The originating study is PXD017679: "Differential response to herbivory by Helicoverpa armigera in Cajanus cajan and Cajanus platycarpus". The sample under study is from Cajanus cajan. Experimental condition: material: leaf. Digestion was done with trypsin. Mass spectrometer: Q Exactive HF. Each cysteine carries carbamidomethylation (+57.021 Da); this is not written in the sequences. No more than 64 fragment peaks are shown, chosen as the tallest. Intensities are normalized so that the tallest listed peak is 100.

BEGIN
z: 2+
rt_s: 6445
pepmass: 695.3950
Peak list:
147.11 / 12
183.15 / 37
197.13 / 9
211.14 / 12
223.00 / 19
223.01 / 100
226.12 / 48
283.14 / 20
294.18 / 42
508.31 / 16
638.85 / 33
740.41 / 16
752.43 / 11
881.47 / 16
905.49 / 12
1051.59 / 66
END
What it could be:
1. LPQGIEMLTIFK [99%]
Chemical formula: C65H108N14O17S | Calculated mass: 1388.7738 Da | Precursor error: +1.2 ppm | Cleavages seen: 8 of 11 | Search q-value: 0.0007 | Taxon: Cajanus cajan
Ions assigned:
* 1051.59 = y9
* 226.12 = int(PQ)
* 294.18 = y2
* 183.15 = a2
* 638.85 = y11^2
* 283.14 = int(PQG)
* 508.31 = y4
* 881.47 = y7
* 147.11 = y1
* 211.14 = b2
* 752.43 = y6